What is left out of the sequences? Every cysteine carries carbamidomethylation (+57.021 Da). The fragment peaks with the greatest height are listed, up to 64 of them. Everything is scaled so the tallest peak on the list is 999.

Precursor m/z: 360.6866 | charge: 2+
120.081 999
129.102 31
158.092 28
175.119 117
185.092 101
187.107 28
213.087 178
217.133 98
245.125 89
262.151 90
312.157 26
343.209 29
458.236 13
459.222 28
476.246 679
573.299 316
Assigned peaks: y1 = 175.119 | y2 = 262.151 | y4 = 476.246 | y5 = 573.299 | b4 = 459.222 | y1-NH3 = 158.092 | y3-H2O = 343.209 | y4-H2O = 458.236 | a2 = 217.133 | int PD-CO = 185.092 | int VS = 187.107 | int PD = 213.087 | int PDV = 312.157 | F immonium = 120.081
First choice: FPDVSR (95%)
PTMs: none
Molecular formula: C32H49N9O10
Explained intensity: 96%
Cleavages seen: 4 of 5

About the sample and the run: Sample: Homo sapiens. The proteins had been digested by trypsin. Ions fragmented via HCD.